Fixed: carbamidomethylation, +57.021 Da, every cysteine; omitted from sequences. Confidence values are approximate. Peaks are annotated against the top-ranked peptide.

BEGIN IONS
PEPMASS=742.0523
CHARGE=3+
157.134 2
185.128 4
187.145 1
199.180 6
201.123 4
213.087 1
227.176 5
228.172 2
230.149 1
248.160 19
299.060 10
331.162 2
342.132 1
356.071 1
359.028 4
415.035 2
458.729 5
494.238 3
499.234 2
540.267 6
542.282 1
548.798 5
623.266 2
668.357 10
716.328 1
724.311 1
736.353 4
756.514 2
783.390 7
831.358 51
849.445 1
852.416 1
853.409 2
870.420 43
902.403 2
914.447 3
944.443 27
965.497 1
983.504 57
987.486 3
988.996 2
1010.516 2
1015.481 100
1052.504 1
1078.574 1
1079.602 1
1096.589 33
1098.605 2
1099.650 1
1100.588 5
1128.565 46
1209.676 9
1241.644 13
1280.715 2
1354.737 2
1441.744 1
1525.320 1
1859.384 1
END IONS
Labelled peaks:
* 248.160 = y2 +TK
* 540.267 = y4 +YE
* 668.357 = y5 +K
* 783.390 = y6 +D
* 870.420 = y7 +S
* 983.504 = y8 +L
* 1096.589 = y9 +I
* 548.798 = y9^2
* 1209.676 = y10 +I
* 1280.715 = y11 +A
* 716.328 = b8
* 831.358 = b9 +D
* 944.443 = b10 +I
* 1015.481 = b11 +A
* 1128.565 = b12 +I
* 1241.644 = b13 +I
* 1354.737 = b14 +L
* 988.996 = b19^2
* 230.149 = y2-H2O
* 852.416 = y7-H2O
* 965.497 = y8-H2O
* 1078.574 = y9-H2O
* 499.234 = b11-H2O^2
* 987.486 = a11
* 157.134 = int IA-CO
* 185.128 = int IA
* 199.180 = int II-CO
* 201.123 = int LS
* 227.176 = int II
* 331.162 = int SDK
Shortlist:
- GGSDRTAADIAIILSDKYETK (0.99)
Calculated monoisotopic mass: 2223.1383 Da | Error: -1.4 ppm | Matched intensity: 88% | Backbone bonds with an ion: 11 of 20 | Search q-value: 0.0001 | Measured neutral mass: 2223.135 Da

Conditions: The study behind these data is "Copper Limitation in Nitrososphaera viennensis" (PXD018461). Derived from Nitrososphaera viennensis EN76. Sample details: strain: EN76; material: cells; treatment: copper limitation (TETA chelator); time: 13 days; extract: TRIzol protein extract. Digestion: trypsin. The measurements were made on Q Exactive Plus. Where isotope peaks gave a fragment's charge, it was converted to its singly charged m/z.